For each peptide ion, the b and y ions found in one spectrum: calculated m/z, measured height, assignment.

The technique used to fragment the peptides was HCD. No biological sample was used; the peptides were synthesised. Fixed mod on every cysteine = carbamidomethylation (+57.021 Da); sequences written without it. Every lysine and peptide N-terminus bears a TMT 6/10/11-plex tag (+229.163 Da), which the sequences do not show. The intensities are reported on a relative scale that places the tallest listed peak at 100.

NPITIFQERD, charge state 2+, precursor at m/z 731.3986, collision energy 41
290.146 (27) <y2>
344.213 (99) <b1>
419.188 (10) <y3>
441.266 (20) <b2>
554.350 (24) <b3>
655.398 (69) <b4>
694.315 (17) <y5>
768.482 (30) <b5>
807.400 (17) <y6>
908.447 (38) <y7>
915.550 (10) <b6>
1021.531 (13) <y8>
1118.584 (100) <y9>

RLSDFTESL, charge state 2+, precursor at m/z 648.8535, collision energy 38
132.102 (20) <y1>
219.134 (32) <y2>
348.177 (1) <y3>
351.211 (100) <b4++>
386.271 (5) <b1>
424.745 (12) <b5++>
475.269 (22) <b6++>
539.790 (61) <b7++>
583.306 (23) <b8++>
586.387 (2) <b3>
701.414 (21) <b4>
848.483 (5) <b5>
949.530 (4) <b6>
1078.573 (7) <b7>
1165.605 (2) <b8>

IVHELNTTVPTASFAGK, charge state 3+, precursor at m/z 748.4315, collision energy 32
290.194 (3) <b3++>
343.254 (2) <b1>
354.716 (19) <b4++>
376.276 (6) <y1>
411.258 (15) <b5++>
433.297 (31) <y2>
442.323 (6) <b2>
468.279 (39) <b6++>
504.334 (24) <y3>
518.803 (15) <b7++>
553.824 (1) <y9++>
569.327 (9) <b8++>
579.382 (8) <b3>
618.861 (4) <b9++>
651.403 (19) <y4>
708.424 (12) <b4>
738.435 (27) <y5>
809.472 (15) <y6>
821.508 (12) <b5>
910.520 (9) <y7>
935.551 (6) <b6>
1007.572 (100) <y8>
1036.599 (3) <b7>
1106.641 (4) <y9>
1137.646 (6) <b8>
1207.688 (2) <y10>
1236.715 (11) <b9>

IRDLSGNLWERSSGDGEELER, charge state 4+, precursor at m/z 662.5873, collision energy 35
175.119 (100) <y1>
250.181 (5) <b2++>
304.162 (5) <y2>
307.695 (50) <b3++>
343.254 (15) <b1>
417.246 (25) <y3>
493.285 (45) <b7++>
523.961 (10) <b11+++>
546.288 (30) <y4>
549.827 (45) <b8++>
617.787 (15) <y11++>
639.332 (55) <b15+++>
642.867 (25) <b9++>
682.308 (10) <y12++>
701.354 (35) <b17+++>
707.388 (30) <b10++>
732.352 (85) <y6>
744.368 (35) <b18+++>
775.348 (30) <y13++>
782.063 (15) <b19+++>
825.077 (15) <b20+++>
831.890 (10) <y14++>
904.401 (15) <y8>
917.422 (15) <y16++>
958.495 (15) <b15++>
960.938 (15) <y17++>
985.563 (15) <b7>
991.433 (20) <y9>
1017.480 (15) <y18++>
1051.527 (25) <b17++>
1078.465 (25) <y10>
1098.647 (10) <b8>
1116.048 (20) <b18++>

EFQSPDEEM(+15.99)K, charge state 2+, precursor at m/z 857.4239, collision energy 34
359.213 (100) <b1>
376.276 (39) <y1>
497.242 (3) <y6++>
506.281 (50) <b2>
523.311 (18) <y2>
540.758 (2) <y7++>
634.340 (72) <b3>
652.354 (9) <y3>
721.372 (61) <b4>
781.396 (17) <y4>
818.425 (1) <b5>
896.423 (1) <y5>
933.452 (35) <b6>
993.476 (15) <y6>
1062.494 (12) <b7>
1080.508 (9) <y7>
1191.537 (14) <b8>
1208.567 (2) <y8>
1338.572 (1) <b9>
1355.635 (3) <y9>

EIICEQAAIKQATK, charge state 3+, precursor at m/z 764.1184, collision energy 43
359.213 (100) <b1>
376.276 (23) <y1>
472.297 (55) <b2>
477.323 (18) <y2>
517.342 (5) <y5++>
548.361 (18) <y3>
573.884 (4) <y6++>
585.381 (31) <b3>
609.403 (3) <y7++>
644.921 (2) <y8++>
676.419 (13) <y4>
708.951 (2) <y9++>
745.412 (12) <b4>
807.968 (3) <b10++>
853.487 (2) <y11++>
871.997 (2) <b11++>
874.454 (11) <b5>
910.029 (1) <y12++>
966.571 (1) <y13++>
1002.513 (10) <b6>
1033.677 (5) <y5>
1073.550 (10) <b7>
1144.587 (8) <b8>
1146.761 (1) <y6>
1217.798 (1) <y7>
1288.835 (1) <y8>

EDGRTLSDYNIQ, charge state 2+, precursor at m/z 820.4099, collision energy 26
147.076 (13) <y1>
260.160 (8) <y2>
359.213 (4) <b1>
374.203 (3) <y3>
474.240 (33) <b2>
537.267 (5) <y4>
552.280 (92) <b8++>
633.812 (7) <b9++>
687.362 (3) <b4>
690.833 (94) <b10++>
747.375 (100) <b11++>
788.410 (4) <b5>
901.494 (3) <b6>
1103.553 (16) <b8>
1166.580 (36) <y10>
1266.616 (5) <b9>
1281.607 (9) <y11>
1380.659 (18) <b10>
1493.743 (13) <b11>

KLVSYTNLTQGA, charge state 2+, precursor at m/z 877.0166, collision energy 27
275.135 (19) <y3>
376.183 (14) <y4>
489.267 (2) <y5>
575.865 (14) <b6++>
587.428 (9) <b1>
632.887 (79) <b7++>
689.429 (100) <b8++>
700.512 (4) <b2>
704.357 (2) <y7>
739.953 (98) <b9++>
799.581 (17) <b3>
803.982 (74) <b10++>
832.493 (40) <b11++>
886.613 (6) <b4>
1049.676 (8) <b5>
1150.724 (6) <b6>
1264.767 (14) <b7>
1377.851 (16) <b8>
1478.898 (11) <b9>